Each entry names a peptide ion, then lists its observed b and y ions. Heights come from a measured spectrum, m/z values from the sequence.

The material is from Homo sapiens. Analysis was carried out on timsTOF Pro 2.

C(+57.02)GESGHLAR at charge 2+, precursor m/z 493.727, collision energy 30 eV
246.16: 41 <y2>
359.24: 70 <y3>
491.16: 47 <b5>
496.30: 78 <y4>
553.32: 64 <y5>
628.21: 27 <b6>
640.35: 100 <y6>
741.30: 35 <b7>
769.40: 42 <y7>
826.42: 45 <y8>

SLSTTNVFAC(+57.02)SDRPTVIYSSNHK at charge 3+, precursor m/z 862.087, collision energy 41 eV
288.16: 60 <b3>
398.21: 47 <y3>
604.29: 57 <b6>
703.36: 30 <b7>
735.34: 46 <y6>
819.38: 17 <b15 2+>
832.40: 57 <y14 2+>
848.43: 29 <y7>
850.43: 100 <b8>
867.92: 47 <y15 2+>
868.92: 47 <b16 2+>
941.45: 59 <y16 2+>
990.98: 40 <y17 2+>
1048.00: 33 <y18 2+>
1048.54: 47 <y9>
1098.53: 40 <y19 2+>
1145.59: 47 <y10>
1149.05: 43 <y20 2+>
1192.57: 54 <y21 2+>

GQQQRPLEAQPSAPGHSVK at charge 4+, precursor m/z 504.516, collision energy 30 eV
312.68: 88 <y6 2+>
333.21: 78 <y3>
440.24: 80 <y9 2+>
469.25: 88 <b8 2+>
470.27: 72 <y4>
504.27: 70 <y10 2+>
504.76: 48 <b9 2+>
527.29: 64 <y5>
568.79: 100 <b10 2+>
598.31: 41 <b5>
624.35: 46 <y6>
695.36: 34 <b6>
695.38: 46 <y7>
782.42: 54 <y8>
808.44: 40 <b7>
879.47: 50 <y9>
1136.58: 34 <b10>

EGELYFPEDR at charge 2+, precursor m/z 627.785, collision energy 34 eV
290.15: 44 <y2>
316.11: 48 <b3>
516.24: 30 <y4>
592.26: 48 <b5>
663.31: 43 <y5>
739.33: 4 <b6>
826.37: 100 <y6>
939.46: 32 <y7>

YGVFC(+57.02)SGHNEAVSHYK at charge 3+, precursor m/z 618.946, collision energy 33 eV
310.18: 80 <y2>
694.80: 100 <y12 2+>
704.37: 80 <y6>
768.34: 66 <y13 2+>
846.38: 68 <y15 2+>
947.46: 36 <y8>
1228.57: 45 <y11>

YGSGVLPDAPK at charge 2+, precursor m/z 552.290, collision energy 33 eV
221.09: 44 <b2>
244.17: 100 <y2>
315.20: 46 <y3>
365.15: 53 <b4>
430.23: 43 <y4>
464.21: 62 <b5>
527.28: 66 <y5>
577.30: 52 <b6>
640.37: 70 <y6>
674.35: 66 <b7>
739.43: 40 <y7>
796.46: 46 <y8>
860.41: 65 <b9>
883.49: 41 <y9>
940.51: 51 <y10>
957.47: 30 <b10>

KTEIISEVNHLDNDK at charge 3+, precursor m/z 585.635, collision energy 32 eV
262.14: 83 <y2>
376.18: 92 <y3>
450.76: 56 <b8 2+>
472.28: 48 <b4>
491.21: 58 <y4>
576.31: 67 <b10 2+>
585.36: 98 <b5>
585.77: 96 <y10 2+>
604.29: 63 <y5>
642.31: 63 <y11 2+>
672.39: 43 <b6>
690.36: 49 <b12 2+>
741.35: 76 <y6>
763.38: 49 <y13 2+>
801.44: 78 <b7>
804.90: 86 <b14 2+>
813.90: 74 <y14 2+>
855.40: 28 <y7>
954.46: 100 <y8>
1083.51: 45 <y9>
1170.54: 35 <y10>
1283.62: 78 <y11>

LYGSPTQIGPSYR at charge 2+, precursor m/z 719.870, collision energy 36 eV
277.15: 69 <b2>
334.18: 57 <b3>
421.21: 90 <b4>
579.29: 100 <y5>
692.37: 34 <y6>
747.37: 66 <b7>
820.43: 64 <y7>
860.45: 39 <b8>
1018.53: 42 <y9>
1325.65: 13 <y12>

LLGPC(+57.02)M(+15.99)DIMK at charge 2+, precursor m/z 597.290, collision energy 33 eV
227.18: 28 <b2>
278.15: 63 <y2>
284.20: 36 <b3>
391.24: 43 <y3>
506.26: 49 <y4>
541.28: 57 <b5>
653.30: 29 <y5>
803.34: 29 <b7>
813.33: 22 <y6>
910.38: 41 <y7>
916.43: 33 <b8>
967.40: 100 <y8>
1047.47: 23 <b9>
1080.49: 18 <y9>

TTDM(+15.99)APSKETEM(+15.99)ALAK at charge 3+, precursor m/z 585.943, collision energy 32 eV
331.23: 69 <y3>
465.16: 36 <b4>
518.77: 65 <y9 2+>
536.20: 42 <b5>
549.31: 56 <y5>
562.29: 83 <y10 2+>
604.26: 30 <b11 2+>
610.81: 66 <y11 2+>
633.25: 39 <b6>
646.33: 40 <y12 2+>
677.78: 100 <b12 2+>
678.35: 29 <y6>
713.30: 49 <b13 2+>
719.85: 71 <y13 2+>
777.36: 78 <y14 2+>
779.40: 46 <y7>
827.89: 92 <y15 2+>
908.44: 52 <y8>
977.42: 37 <b9>
1036.53: 55 <y9>
1220.62: 47 <y11>

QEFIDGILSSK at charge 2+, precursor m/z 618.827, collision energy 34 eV
234.14: 23 <y2>
321.18: 19 <y3>
405.18: 28 <b3>
434.26: 39 <y4>
518.26: 29 <b4>
547.34: 15 <y5>
604.37: 100 <y6>
690.31: 16 <b6>
719.39: 79 <y7>
832.48: 27 <y8>
916.48: 18 <b8>
979.55: 21 <y9>
1108.59: 20 <y10>

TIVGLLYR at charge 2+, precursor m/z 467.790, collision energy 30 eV
215.14: 17 <b2>
314.21: 13 <b3>
338.18: 3 <y2>
451.27: 23 <y3>
564.35: 17 <y4>
621.37: 100 <y5>
720.44: 98 <y6>
833.52: 14 <y7>

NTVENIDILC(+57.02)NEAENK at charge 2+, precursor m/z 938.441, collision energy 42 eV
315.17: 35 <b3>
390.20: 47 <y3>
444.21: 57 <b4>
461.24: 19 <y4>
558.25: 91 <b5>
590.28: 52 <y5>
671.34: 40 <b6>
704.32: 37 <y6>
786.36: 35 <b7>
864.35: 100 <y7>
899.45: 41 <b8>
977.44: 48 <y8>
1012.53: 41 <b9>
1090.52: 26 <y9>
1172.56: 38 <b10>
1205.55: 54 <y10>
1561.72: 67 <y13>

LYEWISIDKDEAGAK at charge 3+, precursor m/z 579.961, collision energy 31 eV
277.15: 44 <b2>
406.20: 21 <b3>
475.25: 19 <y5>
517.26: 17 <y10 2+>
573.80: 100 <y11 2+>
590.28: 41 <y6>
592.28: 29 <b4>
666.84: 47 <y12 2+>
705.36: 25 <b5>
718.37: 29 <y7>
731.36: 53 <y13 2+>
732.36: 66 <b12 2+>
812.90: 61 <y14 2+>
833.40: 38 <y8>
946.48: 25 <y9>
1033.52: 25 <y10>
1146.60: 33 <y11>